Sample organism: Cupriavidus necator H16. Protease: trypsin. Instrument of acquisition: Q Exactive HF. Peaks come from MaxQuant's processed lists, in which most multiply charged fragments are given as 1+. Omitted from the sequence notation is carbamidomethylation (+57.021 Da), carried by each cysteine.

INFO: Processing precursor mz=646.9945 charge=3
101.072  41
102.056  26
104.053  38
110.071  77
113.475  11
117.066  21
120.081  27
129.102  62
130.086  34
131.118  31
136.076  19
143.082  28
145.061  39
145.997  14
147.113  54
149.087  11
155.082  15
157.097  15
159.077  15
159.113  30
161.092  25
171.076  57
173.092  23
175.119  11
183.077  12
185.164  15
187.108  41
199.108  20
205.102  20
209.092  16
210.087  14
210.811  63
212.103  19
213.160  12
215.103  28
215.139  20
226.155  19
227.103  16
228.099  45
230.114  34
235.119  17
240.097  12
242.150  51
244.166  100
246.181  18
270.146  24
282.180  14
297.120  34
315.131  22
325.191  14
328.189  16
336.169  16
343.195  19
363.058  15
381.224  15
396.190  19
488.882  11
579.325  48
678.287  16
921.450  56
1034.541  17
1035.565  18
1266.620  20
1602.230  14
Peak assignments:
y1 +K: 147.113
y2 +P: 244.166
y3 +H: 381.224
y5 +PT: 579.325
y8 +NNN: 921.450
y9 +I: 1034.541
y11 +TM: 1266.620
b2 +GS: 145.061
y1-H2O: 129.102
y1-NH3: 130.086
y2-H2O: 226.155
b3-H2O: 228.099
b4-H2O: 315.131
a2: 117.066
int(PTH): 336.169
int(LQT): 343.195
Imm-Q: 101.072
Imm-M: 104.053
Imm-H: 110.071
Sequence: GSTSVLQTMINNNPTHPK
Confidence in the match: fairly high, 90%
Modifications: none
Error: -0.6 ppm
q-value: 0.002
Protein match: Cell division coordinator CpoB (cpoB, Q0K7W7)